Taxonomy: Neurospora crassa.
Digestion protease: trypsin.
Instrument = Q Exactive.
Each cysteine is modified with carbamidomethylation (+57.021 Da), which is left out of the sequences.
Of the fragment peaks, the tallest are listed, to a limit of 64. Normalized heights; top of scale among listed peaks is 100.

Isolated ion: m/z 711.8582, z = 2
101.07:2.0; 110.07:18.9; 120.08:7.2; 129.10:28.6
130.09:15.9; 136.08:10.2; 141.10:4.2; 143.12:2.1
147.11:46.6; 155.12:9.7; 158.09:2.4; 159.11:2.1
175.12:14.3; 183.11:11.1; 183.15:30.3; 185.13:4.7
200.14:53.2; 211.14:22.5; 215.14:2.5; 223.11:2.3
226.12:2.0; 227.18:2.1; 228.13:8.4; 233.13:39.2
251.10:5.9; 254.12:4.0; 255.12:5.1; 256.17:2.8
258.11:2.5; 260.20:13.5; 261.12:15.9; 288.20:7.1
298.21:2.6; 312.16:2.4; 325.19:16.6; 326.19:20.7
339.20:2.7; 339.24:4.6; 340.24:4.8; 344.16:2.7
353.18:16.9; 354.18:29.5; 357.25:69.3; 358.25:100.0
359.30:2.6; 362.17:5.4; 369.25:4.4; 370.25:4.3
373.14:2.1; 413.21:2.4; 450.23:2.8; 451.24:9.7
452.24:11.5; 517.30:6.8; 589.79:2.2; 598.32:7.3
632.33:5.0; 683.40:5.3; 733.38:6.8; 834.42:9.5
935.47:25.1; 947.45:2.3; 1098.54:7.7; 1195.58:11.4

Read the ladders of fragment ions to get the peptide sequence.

The precursor ion (m/z 711.8582, charge 2+) has a neutral mass of 1421.702 Da.

y ions read from the C-terminal end; the starting point is water plus a proton (19.018):
y1 147.11: +128.09 = K
y2 260.20: +113.09 = L/I
y4 517.30: +257.10 = a gap consistent with A + W, or C(+57.02) + P, or E + Q
y5 632.33: +115.03 = D
y6 733.38: +101.05 = T
y7 834.42: +101.04 = T
y8 935.47: +101.05 = T
y9 1098.54: +163.07 = Y
y10 1195.58: +97.04 = P
From the last y ion to the whole peptide (MH+): 227.13 = a gap consistent with A + R, or L/I + N, or Q + V

b series, N-terminal residue first, counted from a proton (1.007):
b2 228.13: +227.12 = a gap consistent with A + R, or L/I + N, or Q + V
b3 325.19: +97.06 = P

So far the sequence reads [227.12]PYTTTD[257.10]LK, with masses in place of the unread parts. Leu and Ile weigh the same, so both are written L.

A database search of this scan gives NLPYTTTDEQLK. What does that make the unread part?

NL accounts for the 227.12 gap (calc. 227.127).
EQ accounts for the 257.10 gap (calc. 257.101).
Peptide mass: 1421.704 Da (calculated).

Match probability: 0.99
Matched peaks:
147.11,y1
260.20,y2
517.30,y4
632.33,y5
733.38,y6
834.42,y7
935.47,y8
1098.54,y9
1195.58,y10
228.13,b2
325.19,b3
129.10,y1-H2O
130.09,y1-NH3
370.25,y3-H2O
589.79,y10-NH3 2+
200.14,a2
344.16,PYT-H2O internal
362.17,PYT internal
373.14,DEQ internal
101.07,Imm-Q
136.08,Imm-Y